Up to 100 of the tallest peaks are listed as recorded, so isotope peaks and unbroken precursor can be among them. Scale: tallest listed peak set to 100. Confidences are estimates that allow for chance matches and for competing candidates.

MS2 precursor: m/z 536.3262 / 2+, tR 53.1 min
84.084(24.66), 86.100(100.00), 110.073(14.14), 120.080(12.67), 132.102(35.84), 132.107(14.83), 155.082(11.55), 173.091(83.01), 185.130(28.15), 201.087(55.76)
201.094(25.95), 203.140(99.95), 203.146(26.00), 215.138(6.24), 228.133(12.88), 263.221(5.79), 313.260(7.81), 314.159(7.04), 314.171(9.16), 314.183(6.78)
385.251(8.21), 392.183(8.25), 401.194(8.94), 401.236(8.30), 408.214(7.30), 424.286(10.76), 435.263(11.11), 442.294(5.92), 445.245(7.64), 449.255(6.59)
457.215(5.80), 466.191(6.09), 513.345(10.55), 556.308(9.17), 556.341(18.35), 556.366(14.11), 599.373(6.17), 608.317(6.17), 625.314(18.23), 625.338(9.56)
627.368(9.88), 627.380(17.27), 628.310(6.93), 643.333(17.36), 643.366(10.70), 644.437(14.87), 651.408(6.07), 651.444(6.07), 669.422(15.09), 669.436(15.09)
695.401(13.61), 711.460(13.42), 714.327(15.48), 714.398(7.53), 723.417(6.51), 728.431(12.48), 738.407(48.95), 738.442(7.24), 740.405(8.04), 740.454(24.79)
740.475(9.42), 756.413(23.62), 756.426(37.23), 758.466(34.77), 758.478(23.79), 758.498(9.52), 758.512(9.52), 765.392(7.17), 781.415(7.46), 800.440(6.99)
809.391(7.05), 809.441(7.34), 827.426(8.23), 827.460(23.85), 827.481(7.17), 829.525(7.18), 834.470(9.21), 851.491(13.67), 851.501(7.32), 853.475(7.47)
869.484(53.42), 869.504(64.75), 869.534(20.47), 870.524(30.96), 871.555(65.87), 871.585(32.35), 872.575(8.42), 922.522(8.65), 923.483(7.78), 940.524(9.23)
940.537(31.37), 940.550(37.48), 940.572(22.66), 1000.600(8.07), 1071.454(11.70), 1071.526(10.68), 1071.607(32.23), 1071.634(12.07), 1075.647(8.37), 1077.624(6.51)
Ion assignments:
132.102	y1 +L
203.140	y2 +A
644.437	y6
758.478	y7 +N
871.555	y8 +I
1000.600	y9 +E
201.087	b2 +AE
314.171	b3 +I
556.308	b5 +NK
643.333	b6 +S
756.426	b7 +L
869.504	b8 +L
435.263	b8++
940.550	b9 +A
185.130	y2-H2O
740.475	y7-H2O
625.338	b6-H2O
738.407	b7-H2O
851.501	b8-H2O
922.522	b9-H2O
173.091	a2
728.431	a7
1071.634	precursor
385.251	int(SLLA)
Hits:
1) AEINKSLLAL (confidence 0.99)
Modifications: none | Molecular formula: C48H86N12O15 | Calculated mass: 1070.6336 Da | Error: +4.0 ppm | Share of listed intensity explained: 40% | Bonds covered: 9 of 9 | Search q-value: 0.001 | Precursor neutral mass: 1070.638 Da | Residues the ladder does not order: none

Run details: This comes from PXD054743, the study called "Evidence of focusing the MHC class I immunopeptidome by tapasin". The sample was sourced from Homo sapiens. Sample details: strain: LCL 721.220; material: B-lymphoblast cell line; genotype: HLA-B*44:05 W147A mutant with tapasin; extract: MHC class I immunoaffinity purified peptides, acid eluted; fraction: 4. Was there a digestion step? No, the peptides were measured without protease treatment. Spectra from TripleTOF 5600.